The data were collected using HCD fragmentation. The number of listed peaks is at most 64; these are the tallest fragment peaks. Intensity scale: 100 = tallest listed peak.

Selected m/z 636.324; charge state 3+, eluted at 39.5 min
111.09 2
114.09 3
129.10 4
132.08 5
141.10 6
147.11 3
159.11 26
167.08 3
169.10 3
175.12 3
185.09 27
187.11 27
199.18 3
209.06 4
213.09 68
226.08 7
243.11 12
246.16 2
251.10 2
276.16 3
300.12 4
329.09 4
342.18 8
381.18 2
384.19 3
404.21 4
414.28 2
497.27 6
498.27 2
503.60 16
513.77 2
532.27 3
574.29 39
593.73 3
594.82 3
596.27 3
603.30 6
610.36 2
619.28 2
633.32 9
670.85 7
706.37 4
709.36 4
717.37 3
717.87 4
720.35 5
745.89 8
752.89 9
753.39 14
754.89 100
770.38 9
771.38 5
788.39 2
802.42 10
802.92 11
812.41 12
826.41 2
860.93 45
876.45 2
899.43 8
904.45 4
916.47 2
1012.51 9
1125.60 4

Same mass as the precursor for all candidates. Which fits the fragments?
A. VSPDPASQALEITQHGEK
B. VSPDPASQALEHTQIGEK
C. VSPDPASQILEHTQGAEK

Selected: C, VSPDPASQILEHTQGAEK. Ion types: b and y; matched: 10 for A, 10 for B and 16 for C.

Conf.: confident
Identified fragments:
129.10	y1-H2O
147.11	y1
159.11	a2
167.08	internal-SP-H2O
169.10	b2-H2O
185.09	internal-SP
187.11	b2
213.09	internal-PD
276.16	y2
300.12	internal-SPD
381.18	b4-H2O
384.19	internal-PASQ
404.21	y4
497.27	internal-PASQI
532.27	y5
574.29	y16+++
596.27	internal-PDPASQ
603.30	y17+++
610.36	internal-PASQIL
633.32	y6
670.85	y12++
706.37	y13++
745.89	y14-H2O++
754.89	y14++
770.38	y7
812.41	y15++
860.93	y16++
899.43	y8
904.45	y17++
1012.51	y9
1125.60	y10